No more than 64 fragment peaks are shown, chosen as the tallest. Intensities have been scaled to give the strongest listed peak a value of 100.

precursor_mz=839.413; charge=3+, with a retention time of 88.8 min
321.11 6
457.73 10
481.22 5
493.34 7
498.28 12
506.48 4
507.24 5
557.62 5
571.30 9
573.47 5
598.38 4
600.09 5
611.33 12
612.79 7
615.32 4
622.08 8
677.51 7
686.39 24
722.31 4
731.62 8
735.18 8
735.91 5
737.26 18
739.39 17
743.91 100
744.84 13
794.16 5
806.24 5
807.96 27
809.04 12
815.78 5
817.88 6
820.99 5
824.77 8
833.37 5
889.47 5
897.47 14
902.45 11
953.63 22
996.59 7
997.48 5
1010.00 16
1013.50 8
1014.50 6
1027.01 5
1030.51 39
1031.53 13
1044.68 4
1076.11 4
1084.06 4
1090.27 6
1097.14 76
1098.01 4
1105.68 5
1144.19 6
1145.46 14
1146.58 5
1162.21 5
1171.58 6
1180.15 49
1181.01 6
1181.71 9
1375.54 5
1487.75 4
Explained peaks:
| m/z | ion |
|---|---|
| 457.73 | b6 2+ |
| 481.22 | y3-NH3 |
| 498.28 | y3 |
| 571.30 | b8 2+ |
| 573.47 | y8 2+ |
| 598.38 | b3-NH3 |
| 611.33 | y4 |
| 615.32 | b3 |
| 622.08 | b9 2+ |
| 677.51 | b10-H2O 2+ |
| 686.39 | b10 2+ |
| 722.31 | y5-NH3 |
| 739.39 | y5 |
| 743.91 | b11 2+ |
| 807.96 | b12 2+ |
| 889.47 | b13 2+ |
| 897.47 | b6-NH3 |
| 902.45 | y6 |
| 953.63 | b14 2+ |
| 996.59 | b7-NH3 |
| 997.48 | b7-NH3 13C |
| 1010.00 | b15 2+ |
| 1030.51 | y7 |
| 1031.53 | y7 13C |
| 1090.27 | b16 2+ |
| 1145.46 | y8 |
| 1146.58 | y8 13C |
| 1171.58 | b17 2+ |
| 1375.54 | y10 |
Likeliest peptide: (tmt)-TQRPAMVQTEDQYQLC(cam)YR
Assignment confidence: 0.99
Modifications: a TMT 6/10/11-plex tag on the N-terminus and carbamidomethylation on C16
Molecular formula: C104[13C]4H171N30[15N]O34S2
Source protein: Receptor-type tyrosine-protein phosphatase F (PTPRF, P10586)
Taxon: Homo sapiens

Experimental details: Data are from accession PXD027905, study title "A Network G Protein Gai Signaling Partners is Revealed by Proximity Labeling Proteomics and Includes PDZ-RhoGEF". Origin (species): Homo sapiens. Peptides were generated by digestion with trypsin. Instrument used: Orbitrap Fusion. Fragmentation used: CID. Fragment tolerance: 0.5 m/z.